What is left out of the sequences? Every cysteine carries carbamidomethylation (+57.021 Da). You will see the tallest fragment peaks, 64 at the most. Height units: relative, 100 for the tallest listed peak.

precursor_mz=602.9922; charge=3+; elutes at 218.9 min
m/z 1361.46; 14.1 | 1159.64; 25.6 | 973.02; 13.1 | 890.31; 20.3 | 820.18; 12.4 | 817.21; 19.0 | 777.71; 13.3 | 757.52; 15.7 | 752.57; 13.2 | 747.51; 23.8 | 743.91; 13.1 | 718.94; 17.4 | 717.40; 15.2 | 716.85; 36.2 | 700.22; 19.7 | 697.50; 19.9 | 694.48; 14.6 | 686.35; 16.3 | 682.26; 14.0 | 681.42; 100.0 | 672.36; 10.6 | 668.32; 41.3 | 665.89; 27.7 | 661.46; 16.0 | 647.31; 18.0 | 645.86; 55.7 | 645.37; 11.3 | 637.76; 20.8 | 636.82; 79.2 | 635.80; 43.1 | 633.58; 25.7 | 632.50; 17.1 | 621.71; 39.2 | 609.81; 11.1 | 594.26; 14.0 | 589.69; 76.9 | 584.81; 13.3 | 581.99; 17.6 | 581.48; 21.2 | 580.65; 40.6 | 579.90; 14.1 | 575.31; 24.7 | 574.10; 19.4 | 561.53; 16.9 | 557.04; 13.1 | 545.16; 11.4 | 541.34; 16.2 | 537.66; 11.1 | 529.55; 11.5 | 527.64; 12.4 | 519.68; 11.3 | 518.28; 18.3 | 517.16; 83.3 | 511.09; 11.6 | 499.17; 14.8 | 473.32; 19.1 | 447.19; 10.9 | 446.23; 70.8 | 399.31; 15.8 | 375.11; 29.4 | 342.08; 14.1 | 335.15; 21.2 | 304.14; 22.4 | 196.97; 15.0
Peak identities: y2 or b3 at 304.14 | y3 at 375.11 | y4 at 446.23 | y4 M+1 at 447.19 | y5 at 517.16 | y5 M+1 at 518.28 | y10 2+ at 537.66 | b6 at 575.31 | b12 2+ at 589.69 | b13-H2O 2+ at 636.82 | b13 2+ at 645.86 | b14-H2O 2+ at 672.36 | b14 2+ at 681.42 | b15 2+ at 716.85 | y15 2+ or b16 2+ at 752.57
Possible identities:
#1 VGFSALASTIETLAAAER (fairly high, 90%)
Intensity explained: 42%
Cleavages seen: 6 of 17
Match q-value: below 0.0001
From protein: Histidinol dehydrogenase (hisD, Q8X8T3)
Protein's organism: Escherichia coli
Measured neutral mass: 1805.955 Da

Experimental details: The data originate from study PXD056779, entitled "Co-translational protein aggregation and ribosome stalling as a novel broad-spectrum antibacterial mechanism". Sample from Escherichia coli. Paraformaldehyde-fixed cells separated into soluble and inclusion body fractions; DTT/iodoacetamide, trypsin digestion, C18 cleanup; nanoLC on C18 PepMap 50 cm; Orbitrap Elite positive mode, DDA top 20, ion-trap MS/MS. Sample conditions: material: cells. Cleaved with trypsin. Instrument for these spectra: LTQ Orbitrap Elite. Fragment masses are of low resolution, good to about 0.5 m/z.